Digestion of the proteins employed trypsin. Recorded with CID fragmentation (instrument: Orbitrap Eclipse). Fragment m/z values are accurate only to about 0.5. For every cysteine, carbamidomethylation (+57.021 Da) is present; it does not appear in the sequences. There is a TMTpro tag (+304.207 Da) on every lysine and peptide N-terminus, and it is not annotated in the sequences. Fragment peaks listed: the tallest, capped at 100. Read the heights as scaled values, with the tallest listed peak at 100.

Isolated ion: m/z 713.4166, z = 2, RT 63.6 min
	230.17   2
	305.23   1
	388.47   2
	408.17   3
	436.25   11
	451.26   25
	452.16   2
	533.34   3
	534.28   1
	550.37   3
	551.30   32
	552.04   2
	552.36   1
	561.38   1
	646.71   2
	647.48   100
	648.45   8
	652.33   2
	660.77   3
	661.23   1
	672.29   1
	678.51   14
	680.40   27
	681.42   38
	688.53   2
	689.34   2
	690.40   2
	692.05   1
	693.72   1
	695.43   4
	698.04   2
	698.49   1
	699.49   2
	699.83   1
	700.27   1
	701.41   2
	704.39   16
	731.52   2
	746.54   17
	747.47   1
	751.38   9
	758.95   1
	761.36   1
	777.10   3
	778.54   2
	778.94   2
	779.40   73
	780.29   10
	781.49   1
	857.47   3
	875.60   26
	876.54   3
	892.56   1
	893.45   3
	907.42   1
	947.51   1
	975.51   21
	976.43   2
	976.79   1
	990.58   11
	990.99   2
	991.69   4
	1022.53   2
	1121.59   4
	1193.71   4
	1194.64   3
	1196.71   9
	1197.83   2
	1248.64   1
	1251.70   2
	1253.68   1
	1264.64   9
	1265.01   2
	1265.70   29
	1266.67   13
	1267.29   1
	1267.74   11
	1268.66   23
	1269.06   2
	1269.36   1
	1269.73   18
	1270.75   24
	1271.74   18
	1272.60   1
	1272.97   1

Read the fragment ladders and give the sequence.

Taking the precursor at m/z 713.4166 with its charge of 2+, we get a neutral mass of 1424.819 Da.

y-ion series, C-terminus onward, starting at 19.018 (water plus a proton):
y1 451.26: +432.24 = K(+304.21)
y2 550.37: +99.11 = V
y3 647.48: +97.11 = P
y4 746.54: +99.06 = V
y5 875.60: +129.06 = E
y6 990.58: +114.98 = D
Remainder from the last y ion to MH+: 435.25 = M with the terminal +304.21

b-ion series, N-terminus onward, starting at 1.007 (a proton):
b1 436.25: +435.24 = M with the terminal +304.21
b2 551.30: +115.05 = D
b3 680.40: +129.10 = E
b4 779.40: +99.00 = V
b6 975.51: +196.11 = a gap that fits P + V (order open)
MH+ less water exceeds the last b ion by 432.31, corresponding to K(+304.21)

The peptide matched here is MDEVPVK; its mass is calculated as 1424.819 Da.

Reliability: very strong
Fragment matches:
451.26 y1+
550.37 y2+
647.48 y3+
746.54 y4+
875.60 y5+
990.58 y6+
436.25 b1+
551.30 b2+
680.40 b3+
779.40 b4+
975.51 b6+
857.47 y5-H2O+
408.17 a1+
652.33 a3+
751.38 a4+
704.39 prec-H2O++
452.16 y1+ iso1
648.45 y3+ iso1
747.47 y4+ iso1
780.29 b4+ iso1
976.43 b6+ iso1